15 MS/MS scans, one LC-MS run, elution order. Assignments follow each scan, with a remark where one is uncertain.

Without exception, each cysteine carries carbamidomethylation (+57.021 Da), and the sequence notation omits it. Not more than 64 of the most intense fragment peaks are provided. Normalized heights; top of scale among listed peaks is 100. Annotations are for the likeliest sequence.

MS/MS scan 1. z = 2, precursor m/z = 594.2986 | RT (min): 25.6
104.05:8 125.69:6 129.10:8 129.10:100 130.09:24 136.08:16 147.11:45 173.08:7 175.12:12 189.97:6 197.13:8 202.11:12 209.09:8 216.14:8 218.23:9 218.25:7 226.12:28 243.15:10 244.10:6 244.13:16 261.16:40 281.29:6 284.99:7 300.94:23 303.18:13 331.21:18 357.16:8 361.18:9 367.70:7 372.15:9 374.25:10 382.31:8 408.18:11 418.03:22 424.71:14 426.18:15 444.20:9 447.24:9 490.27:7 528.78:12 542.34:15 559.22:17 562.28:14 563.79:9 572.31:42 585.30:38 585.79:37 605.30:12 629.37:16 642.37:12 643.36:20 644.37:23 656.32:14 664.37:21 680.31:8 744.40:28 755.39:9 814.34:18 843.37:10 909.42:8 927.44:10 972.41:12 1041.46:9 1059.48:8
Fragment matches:
ion	m/z
y1 +K	147.11
y2 +N	261.16
y3 +L	374.25
y5 +PA	542.34
y6 +S	629.37
y7 +D	744.40
y10^2+ +D(-h2o)KS	528.78
b3 +MD(-h2o)K	357.16
b4 +S	444.20
b5 +D	559.22
b7^2+ +SP	372.15
b8 +A	814.34
b9 +L	927.44
b10 +N	1041.46
y1-H2O	129.10
y1-NH3	130.09
y2-H2O	243.15
y2-NH3	244.13
b4-H2O	426.18
b9-H2O	909.42
prec-H2O^2+	585.30
prec-NH3^2+	585.79
immonium M	104.05
Possible peptides:
1. MD(-h2o)KSDSPALNK | 65%
2. MDKS(-h2o)DSPALNK | 20%
The peaks do not settle the modification site.

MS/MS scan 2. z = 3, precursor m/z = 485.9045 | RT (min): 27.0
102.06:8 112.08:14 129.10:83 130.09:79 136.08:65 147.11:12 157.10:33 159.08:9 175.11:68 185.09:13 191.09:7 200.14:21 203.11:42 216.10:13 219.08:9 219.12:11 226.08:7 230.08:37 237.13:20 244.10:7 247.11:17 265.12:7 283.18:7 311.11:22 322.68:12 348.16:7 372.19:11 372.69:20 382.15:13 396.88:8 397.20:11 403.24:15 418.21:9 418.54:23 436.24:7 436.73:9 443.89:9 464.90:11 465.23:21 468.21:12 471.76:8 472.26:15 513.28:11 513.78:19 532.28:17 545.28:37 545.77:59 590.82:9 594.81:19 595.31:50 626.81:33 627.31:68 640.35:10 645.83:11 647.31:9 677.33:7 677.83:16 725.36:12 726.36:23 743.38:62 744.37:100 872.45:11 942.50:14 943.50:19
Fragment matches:
ion	m/z
y3 +VER	403.24
y4 +E	532.28
y5 +N(deam)	647.31
y6 +P	744.37
y6^2+	372.69
y7 +K	872.45
y7^2+	436.73
y8 +A	943.50
y8^2+	472.26
y9^2+ +M(ox)	545.77
y10^2+ +Y	627.31
y10^3+	418.54
y11^2+ +T	677.83
b2 +TT	203.11
y6-H2O	726.36
y9-CH4SO^2+	513.78
y10-CH4SO^2+	595.31
y11-CH4SO^2+	645.83
b2-H2O	185.09
b3-H2O	348.16
a2	175.11
internal-YM(ox)A	382.15
immonium E	102.06
immonium Y	136.08
Possible peptides:
1. TTYM(ox)AKPN(deam)EVER | 99%

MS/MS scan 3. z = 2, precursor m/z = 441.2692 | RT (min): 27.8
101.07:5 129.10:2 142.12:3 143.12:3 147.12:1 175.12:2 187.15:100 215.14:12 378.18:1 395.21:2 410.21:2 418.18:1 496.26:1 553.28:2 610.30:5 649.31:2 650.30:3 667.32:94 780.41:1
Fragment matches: none made
Possible peptides: unidentified

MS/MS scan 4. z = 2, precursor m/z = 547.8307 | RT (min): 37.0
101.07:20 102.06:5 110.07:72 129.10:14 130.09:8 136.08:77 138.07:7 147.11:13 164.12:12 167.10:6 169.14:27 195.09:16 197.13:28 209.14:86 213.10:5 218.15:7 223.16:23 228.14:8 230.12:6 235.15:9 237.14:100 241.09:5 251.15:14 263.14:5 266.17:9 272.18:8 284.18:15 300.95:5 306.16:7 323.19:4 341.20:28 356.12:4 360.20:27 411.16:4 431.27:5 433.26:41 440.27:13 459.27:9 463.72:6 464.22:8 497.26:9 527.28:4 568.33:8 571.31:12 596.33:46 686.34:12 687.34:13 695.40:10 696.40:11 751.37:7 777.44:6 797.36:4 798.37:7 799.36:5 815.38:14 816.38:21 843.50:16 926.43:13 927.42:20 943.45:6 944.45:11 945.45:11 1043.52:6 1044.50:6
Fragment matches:
ion	m/z
y1 +K	147.11
y2 +A	218.15
y9	843.50
b2 +HI	251.15
b8	777.44
y1-H2O	129.10
y1-NH3	130.09
a2	223.16
immonium E	102.06
immonium H	110.07
Possible peptides:
1. HIGEIGVAVAK picked at isotope +1 | 70%
2. something else | 30%

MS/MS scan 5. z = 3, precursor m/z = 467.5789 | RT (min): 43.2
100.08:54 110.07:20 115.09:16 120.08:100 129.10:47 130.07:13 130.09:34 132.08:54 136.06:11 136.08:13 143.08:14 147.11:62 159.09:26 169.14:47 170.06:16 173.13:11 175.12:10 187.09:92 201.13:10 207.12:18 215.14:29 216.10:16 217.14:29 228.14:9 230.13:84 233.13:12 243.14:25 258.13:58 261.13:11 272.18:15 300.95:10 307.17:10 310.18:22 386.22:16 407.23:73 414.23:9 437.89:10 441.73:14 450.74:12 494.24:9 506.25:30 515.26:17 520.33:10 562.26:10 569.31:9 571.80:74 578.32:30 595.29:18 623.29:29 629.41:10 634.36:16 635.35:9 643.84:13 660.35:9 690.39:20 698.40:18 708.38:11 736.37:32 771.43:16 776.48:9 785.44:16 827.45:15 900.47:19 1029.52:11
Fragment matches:
ion	m/z
y1 +K	147.11
y2 +Y	310.18
y3 +P	407.23
y5 +NI	634.36
y6 +H	771.43
y6^2+	386.22
y7 +E	900.47
y7^2+	450.74
y8 +E	1029.52
y8^2+	515.26
y9^2+ +L	571.80
b2 +AW	258.13
y1-H2O	129.10
y1-NH3	130.09
y7-H2O^2+	441.73
y8-H2O^2+	506.25
a2	230.13
internal-EHNI	494.24
immonium H	110.07
immonium Y	136.08
immonium W	159.09
Possible peptides:
1. AWLEEHNIPYK picked at isotope +1 | 99%

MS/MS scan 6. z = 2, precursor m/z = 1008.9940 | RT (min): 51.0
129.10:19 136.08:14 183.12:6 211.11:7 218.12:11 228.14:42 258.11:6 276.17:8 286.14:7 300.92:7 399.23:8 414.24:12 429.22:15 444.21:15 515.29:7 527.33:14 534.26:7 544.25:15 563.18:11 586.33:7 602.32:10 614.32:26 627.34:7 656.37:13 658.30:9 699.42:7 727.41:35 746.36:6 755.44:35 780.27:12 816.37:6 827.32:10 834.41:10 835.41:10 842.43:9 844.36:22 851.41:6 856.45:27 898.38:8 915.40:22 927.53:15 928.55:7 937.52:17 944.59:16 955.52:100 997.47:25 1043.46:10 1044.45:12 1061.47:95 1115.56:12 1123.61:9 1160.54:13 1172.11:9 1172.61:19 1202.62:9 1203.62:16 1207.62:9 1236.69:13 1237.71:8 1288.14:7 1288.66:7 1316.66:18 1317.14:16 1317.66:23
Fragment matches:
ion	m/z
y3 +AGA	218.12
y11	1061.47
y12 +V	1160.54
b4	444.21
b6 +GL	614.32
b7 +I	727.41
b8 +E	856.45
b9 +V	955.52
b11 +PA	1123.61
b12 +I	1236.69
b16^2+	835.41
y11-CH4SO	997.47
y11-H2O	1043.46
y11-NH3	1044.45
b9-H2O	937.52
a6	586.33
a7	699.42
a9	927.53
internal-GEA	258.11
internal-DGL	286.14
internal-DGLI	399.23
internal-KDGL	414.24
internal-PAIM(ox)	429.22
internal-PAIM(ox)D	544.25
internal-PAIM(ox)DN	658.30
Possible peptides:
1. AEKDGLIEVPAIM(ox)DNGEAGA picked at isotope +1 | 90%

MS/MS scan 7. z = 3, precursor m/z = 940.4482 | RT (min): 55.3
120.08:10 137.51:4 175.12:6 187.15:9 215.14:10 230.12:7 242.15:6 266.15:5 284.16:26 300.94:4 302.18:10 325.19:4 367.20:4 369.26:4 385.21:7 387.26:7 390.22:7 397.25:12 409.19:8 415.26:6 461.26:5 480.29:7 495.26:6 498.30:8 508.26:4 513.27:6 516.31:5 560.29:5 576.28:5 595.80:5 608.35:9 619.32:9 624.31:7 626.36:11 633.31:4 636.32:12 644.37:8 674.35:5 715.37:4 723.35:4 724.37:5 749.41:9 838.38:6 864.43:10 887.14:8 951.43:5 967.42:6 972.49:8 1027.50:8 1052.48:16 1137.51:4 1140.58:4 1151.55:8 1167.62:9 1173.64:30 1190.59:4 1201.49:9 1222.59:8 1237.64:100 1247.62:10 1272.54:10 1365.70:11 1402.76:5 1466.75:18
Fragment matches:
ion	m/z
y1 +R	175.12
y3 +SQ	390.22
y4 +A	461.26
y5 +D	576.28
y6 +F	723.35
y7 +D	838.38
y8 +E	967.42
y10 +SM(ox)	1201.49
y11 +A	1272.54
b5	633.31
b8 +PIE	972.49
b9^2+ +F	560.29
b10 +A	1190.59
b10^2+	595.80
b11 +G	1247.62
b11^2+	624.31
b13^2+ +IS	724.37
b13-H2O^2+	715.37
immonium F	120.08
Possible peptides:
1. FREEAPIEFAGISVASM(ox)EDFDASQR picked at isotope +1 | 99%

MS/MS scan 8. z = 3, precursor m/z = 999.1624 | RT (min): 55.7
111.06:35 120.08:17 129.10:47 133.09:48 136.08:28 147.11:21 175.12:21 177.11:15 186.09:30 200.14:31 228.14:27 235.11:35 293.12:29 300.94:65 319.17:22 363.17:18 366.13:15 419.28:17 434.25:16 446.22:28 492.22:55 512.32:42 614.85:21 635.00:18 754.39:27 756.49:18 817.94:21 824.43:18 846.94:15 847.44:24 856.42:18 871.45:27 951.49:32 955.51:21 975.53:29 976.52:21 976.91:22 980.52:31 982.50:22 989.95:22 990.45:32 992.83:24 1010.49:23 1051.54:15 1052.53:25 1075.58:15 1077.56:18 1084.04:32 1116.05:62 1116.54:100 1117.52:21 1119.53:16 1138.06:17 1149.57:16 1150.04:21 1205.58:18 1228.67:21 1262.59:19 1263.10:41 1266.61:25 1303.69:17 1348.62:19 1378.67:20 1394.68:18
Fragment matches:
ion	m/z
y1 +K	147.11
y3 +GD	319.17
y9	976.52
y10 +T	1077.56
y13 +ETA	1378.67
y15^2+ +WK	846.94
y18^2+ +PDD	1010.49
b2 +NI	228.14
b8	975.53
y1-H2O	129.10
b19-H2O^2+	1116.05
b19-NH3^2+	1116.54
a2	200.14
prec-H2O^3+	992.83
immonium F	120.08
y15^2+ isotope	847.44
Possible peptides:
1. NITEKFEIPDDWKETATETLNTVGDK picked at isotope +1 | 40%
2. something else | 60%

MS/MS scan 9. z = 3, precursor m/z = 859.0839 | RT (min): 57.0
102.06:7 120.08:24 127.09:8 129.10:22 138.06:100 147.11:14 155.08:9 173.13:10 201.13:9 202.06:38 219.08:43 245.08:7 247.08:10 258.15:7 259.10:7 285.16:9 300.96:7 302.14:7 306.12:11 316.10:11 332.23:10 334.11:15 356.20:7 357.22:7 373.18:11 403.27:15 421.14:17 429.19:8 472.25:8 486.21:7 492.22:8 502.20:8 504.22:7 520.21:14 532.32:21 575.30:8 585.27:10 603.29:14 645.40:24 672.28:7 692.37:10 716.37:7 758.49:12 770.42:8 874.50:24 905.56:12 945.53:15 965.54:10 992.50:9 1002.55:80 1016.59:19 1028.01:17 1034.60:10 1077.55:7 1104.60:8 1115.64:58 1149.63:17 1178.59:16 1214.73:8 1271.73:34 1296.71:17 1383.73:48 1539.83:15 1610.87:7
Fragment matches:
ion	m/z
y1 +K	147.11
y3 +GK	332.23
y4 +A	403.27
y5 +E	532.32
y6 +I	645.40
y7 +I	758.49
y8 +F	905.56
y9 +E	1034.60
y10 +D	1149.63
y11 +F	1296.71
y12 +S	1383.73
y12^2+	692.37
y14 +GV	1539.83
y14^2+	770.42
y15 +A	1610.87
y18^2+ +DEE	992.50
y19^2+ +A	1028.01
y20^2+ +V	1077.55
y22^2+ +SD	1178.59
b2 +AM(ox)	219.08
b3 +S	306.12
b4 +D	421.14
b5 +V	520.21
y1-H2O	129.10
y5-NH3^2+	258.15
y9-H2O	1016.59
b2-CH4SO	155.08
a5	492.22
internal-SDV	302.14
internal-SDVA	373.18
immonium E	102.06
immonium F	120.08
Possible peptides:
1. AM(ox)SDVADEEAGVSFDEFIIEAGKK picked at isotope +1 | 99%

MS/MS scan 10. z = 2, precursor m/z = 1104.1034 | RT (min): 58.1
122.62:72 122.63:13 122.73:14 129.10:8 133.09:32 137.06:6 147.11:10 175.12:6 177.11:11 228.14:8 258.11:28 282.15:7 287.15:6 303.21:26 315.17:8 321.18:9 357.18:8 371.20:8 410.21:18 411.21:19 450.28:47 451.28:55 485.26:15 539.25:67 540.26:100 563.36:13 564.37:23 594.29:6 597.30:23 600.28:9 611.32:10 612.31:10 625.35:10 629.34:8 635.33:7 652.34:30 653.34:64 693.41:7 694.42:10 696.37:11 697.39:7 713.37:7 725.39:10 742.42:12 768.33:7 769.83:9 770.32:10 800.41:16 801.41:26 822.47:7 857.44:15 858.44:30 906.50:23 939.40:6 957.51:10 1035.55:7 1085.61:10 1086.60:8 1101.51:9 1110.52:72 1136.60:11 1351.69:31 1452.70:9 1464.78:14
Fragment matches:
ion	m/z
y1 +K	147.11
y3 +SS	321.18
y5 +FE	597.30
y6 +V	696.37
y8 +PI	906.50
y9 +E	1035.55
y10 +T	1136.60
y12 +SQ	1351.69
y13 +I	1464.78
b6	629.34
b7 +L	742.42
y1-H2O	129.10
b6-H2O	611.32
b6-NH3	612.31
b7-NH3	725.39
Possible peptides:
1. ISLNSNLISQTEPIVFESSK picked at isotope +1 | 90%

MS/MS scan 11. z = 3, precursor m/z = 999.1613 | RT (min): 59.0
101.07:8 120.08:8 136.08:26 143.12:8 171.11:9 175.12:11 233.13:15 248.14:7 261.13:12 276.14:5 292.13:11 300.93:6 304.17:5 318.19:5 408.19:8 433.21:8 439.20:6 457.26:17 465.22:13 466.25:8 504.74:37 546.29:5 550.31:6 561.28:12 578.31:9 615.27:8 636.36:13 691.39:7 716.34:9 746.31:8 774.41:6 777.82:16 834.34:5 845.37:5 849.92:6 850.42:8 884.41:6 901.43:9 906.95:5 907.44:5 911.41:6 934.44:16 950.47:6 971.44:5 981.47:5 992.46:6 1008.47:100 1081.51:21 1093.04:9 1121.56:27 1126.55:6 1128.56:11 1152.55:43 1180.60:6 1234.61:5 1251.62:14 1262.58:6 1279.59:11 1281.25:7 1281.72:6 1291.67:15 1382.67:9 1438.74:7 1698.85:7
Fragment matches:
ion	m/z
y1 +R	175.12
y3 +YQ	466.25
y5 +GI	636.36
y7 +CD	911.41
y8 +P	1008.47
y8^2+	504.74
y9 +L	1121.56
y9^2+	561.28
y11 +GI	1291.67
y12 +F	1438.74
b6	716.34
b8 +NA	901.43
b11 +SYQ	1279.59
b8-NH3	884.41
b9-NH3	971.44
b11-NH3	1262.58
prec-H2O^3+	992.46
internal-GI-CO	143.12
internal-GI	171.11
internal-YQ	292.13
internal-FGI	318.19
immonium Q	101.07
immonium F	120.08
immonium Y	136.08
Possible peptides:
1. TMQQNLNASYQP(ox)YFGILPCDGIYQR picked at isotope +2 | 75%
2. TM(ox)QQNLNASYQPYFGILPCDGIYQR picked at isotope +2 | 10%
3. something else | 15%
The peaks do not settle the modification site.

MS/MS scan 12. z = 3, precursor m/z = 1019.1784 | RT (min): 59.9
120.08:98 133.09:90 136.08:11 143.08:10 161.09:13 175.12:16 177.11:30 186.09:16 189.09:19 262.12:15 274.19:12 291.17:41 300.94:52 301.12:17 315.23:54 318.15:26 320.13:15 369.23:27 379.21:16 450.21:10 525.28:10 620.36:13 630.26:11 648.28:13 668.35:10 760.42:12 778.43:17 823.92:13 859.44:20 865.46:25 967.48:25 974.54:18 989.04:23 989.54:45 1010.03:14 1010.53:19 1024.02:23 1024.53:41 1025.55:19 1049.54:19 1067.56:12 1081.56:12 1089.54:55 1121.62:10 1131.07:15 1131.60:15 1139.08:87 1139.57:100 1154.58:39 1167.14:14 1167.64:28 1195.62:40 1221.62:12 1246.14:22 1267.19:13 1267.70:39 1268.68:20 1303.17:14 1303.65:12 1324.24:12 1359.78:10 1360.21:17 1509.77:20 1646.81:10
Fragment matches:
ion	m/z
y1 +R	175.12
y3 +GF	379.21
y6 +GAL	620.36
y8 +SA	778.43
y9 +S	865.46
y10 +W(ox)	1067.56
y11 +S	1154.58
y15	1509.77
y16 +H	1646.81
y16^2+	823.92
y17^2+ +A	859.44
y19^2+ +TD	967.48
y20^2+ +I	1024.02
y21^2+ +M	1089.54
y22^2+ +V	1139.08
y23^2+ +I	1195.62
y24^2+ +T	1246.14
y25^2+ +N	1303.17
b2 +ST	189.09
b4 +FN	450.21
y8-H2O	760.42
y10-H2O	1049.54
y10-H2O^2+	525.28
b3-H2O	318.15
b6-NH3	648.28
a2	161.09
immonium F	120.08
y20^2+ isotope	1024.53
Possible peptides:
1. STFNNTIVMITDAHGNAISW(ox)SSAGALGFR picked at isotope +1 | 99%

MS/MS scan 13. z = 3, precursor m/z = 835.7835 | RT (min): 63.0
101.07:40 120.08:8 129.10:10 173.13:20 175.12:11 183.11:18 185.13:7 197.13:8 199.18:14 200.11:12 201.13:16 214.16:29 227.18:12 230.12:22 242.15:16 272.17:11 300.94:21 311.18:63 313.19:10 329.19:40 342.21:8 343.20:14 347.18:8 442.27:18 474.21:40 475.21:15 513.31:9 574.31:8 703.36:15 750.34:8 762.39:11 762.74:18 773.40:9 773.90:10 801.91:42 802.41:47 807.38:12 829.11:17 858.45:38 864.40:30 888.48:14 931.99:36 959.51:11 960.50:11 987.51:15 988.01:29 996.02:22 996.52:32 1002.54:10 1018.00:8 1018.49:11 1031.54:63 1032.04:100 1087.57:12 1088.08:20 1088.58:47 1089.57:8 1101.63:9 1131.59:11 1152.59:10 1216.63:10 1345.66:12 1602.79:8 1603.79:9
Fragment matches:
ion	m/z
y1 +R	175.12
y4 +VNW	574.31
y5 +E	703.36
y7 +GK	888.48
y8 +A	959.51
y9 +Q	1087.57
y10 +E	1216.63
y11 +E	1345.66
y13^2+ +TV	773.40
y14^2+ +G	801.91
y15^2+ +L	858.45
y16^2+ +F	931.99
y17^2+ +Q	996.02
y18^2+ +A	1031.54
y19^2+ +I	1088.08
b2 +VT	201.13
b3 +Q	329.19
b4 +I	442.27
b5 +A	513.31
y17-NH3^2+	987.51
b2-H2O	183.11
b3-H2O	311.18
a2	173.13
prec-H2O^3+	829.11
internal-IA	185.13
internal-AQ	200.11
internal-QI-CO	214.16
internal-TQ	230.12
internal-QI	242.15
internal-QIA	313.19
internal-TQI	343.20
internal-AQF	347.18
immonium Q	101.07
immonium F	120.08
y14^2+ isotope	802.41
y17-NH3^2+ isotope	988.01
y17^2+ isotope	996.52
y18^2+ isotope	1032.04
y19^2+ isotope	1088.58
Possible peptides:
1. VTQIAQFLGTVEEQAGKEVNWR picked at isotope +2 | 99%

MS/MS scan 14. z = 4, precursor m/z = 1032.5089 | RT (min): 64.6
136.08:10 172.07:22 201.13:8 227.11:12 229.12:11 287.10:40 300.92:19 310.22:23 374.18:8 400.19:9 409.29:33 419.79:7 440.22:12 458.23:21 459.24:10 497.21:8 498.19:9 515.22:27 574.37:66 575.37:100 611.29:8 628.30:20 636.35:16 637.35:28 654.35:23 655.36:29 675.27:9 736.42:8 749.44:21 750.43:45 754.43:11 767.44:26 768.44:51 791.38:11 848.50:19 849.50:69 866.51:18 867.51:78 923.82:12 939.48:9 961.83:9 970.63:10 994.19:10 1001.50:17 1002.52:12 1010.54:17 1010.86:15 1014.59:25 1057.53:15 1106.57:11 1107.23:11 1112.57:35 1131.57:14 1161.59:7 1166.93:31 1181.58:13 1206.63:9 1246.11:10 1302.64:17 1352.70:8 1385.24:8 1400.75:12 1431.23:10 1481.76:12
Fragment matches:
ion	m/z
y5	637.35
y6 +V	736.42
y18^2+	1057.53
y20^2+ +TF	1181.58
y21^2+ +E	1246.11
y22^2+ +L	1302.64
y25^2+ +GTV	1431.23
y26^2+ +T	1481.76
y29^3+ +PEF	1112.57
y30^3+ +Y	1166.93
b2 +NG	172.07
b3 +D	287.10
b4 +I	400.19
b5 +D	515.22
b6 +I	628.30
b7 +Y	791.38
y2-NH3	201.13
y4-NH3^2+	229.12
b5-H2O	497.21
b5-NH3	498.19
b6-NH3	611.29
immonium Y	136.08
Possible peptides:
1. NGDIDIYPEFTGTVLETFLEENAETHNPDKVYQQAK picked at isotope +1 | 60%
2. something else | 40%

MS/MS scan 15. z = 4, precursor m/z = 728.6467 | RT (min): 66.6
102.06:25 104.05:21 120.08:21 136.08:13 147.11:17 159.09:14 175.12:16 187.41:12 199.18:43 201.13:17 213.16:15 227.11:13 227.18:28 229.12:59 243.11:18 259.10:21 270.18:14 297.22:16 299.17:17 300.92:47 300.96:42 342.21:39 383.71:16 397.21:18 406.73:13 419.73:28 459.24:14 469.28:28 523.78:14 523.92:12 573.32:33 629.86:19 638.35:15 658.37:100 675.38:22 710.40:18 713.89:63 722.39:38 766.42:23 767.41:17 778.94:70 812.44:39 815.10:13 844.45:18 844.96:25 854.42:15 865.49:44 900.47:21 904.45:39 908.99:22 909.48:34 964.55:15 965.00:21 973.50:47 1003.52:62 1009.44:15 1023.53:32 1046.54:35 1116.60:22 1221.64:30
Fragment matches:
ion	m/z
y1 +R	175.12
y6	675.38
y7 +H	812.44
y7^2+	406.73
y9 +YA	1046.54
y9^2+	523.78
y10^2+ +V	573.32
y11^2+ +L	629.86
y12^2+ +G	658.37
y13^2+ +Q	722.39
y14^2+ +L	778.94
y15^2+ +M	844.45
y16^2+ +E	908.99
y17^2+ +E	973.50
b2 +II	227.18
b4 +NQ	469.28
b7 +PEA	766.42
b8 +V	865.49
b9 +V	964.55
y13-NH3^2+	713.89
y16-NH3^2+	900.47
y17-NH3^2+	965.00
a2	199.18
internal-SI	201.13
internal-PE	227.11
internal-VE	229.12
internal-NQ	243.11
internal-EE	259.10
internal-AVV	270.18
internal-LQG	299.17
internal-PEAV	397.21
immonium E	102.06
immonium M	104.05
immonium Y	136.08
Possible peptides:
1. IINQPEAVVEEMLQGLVYAHGDSIKR picked at isotope +2 | 99%

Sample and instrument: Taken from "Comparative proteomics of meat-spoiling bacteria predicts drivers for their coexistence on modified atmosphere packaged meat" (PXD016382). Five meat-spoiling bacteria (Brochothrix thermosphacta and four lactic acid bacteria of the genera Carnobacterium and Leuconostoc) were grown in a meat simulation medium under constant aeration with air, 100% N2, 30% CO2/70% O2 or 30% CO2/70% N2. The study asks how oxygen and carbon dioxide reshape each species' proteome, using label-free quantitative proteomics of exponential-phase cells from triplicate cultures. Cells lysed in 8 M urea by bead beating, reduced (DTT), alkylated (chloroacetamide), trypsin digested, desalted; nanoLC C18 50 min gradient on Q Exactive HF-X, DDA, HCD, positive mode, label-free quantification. Experimental condition: material: bacterial cells; medium: meat simulation medium; time: exponential growth phase. For digestion, trypsin was used. Setup: Q Exactive HF-X, HCD.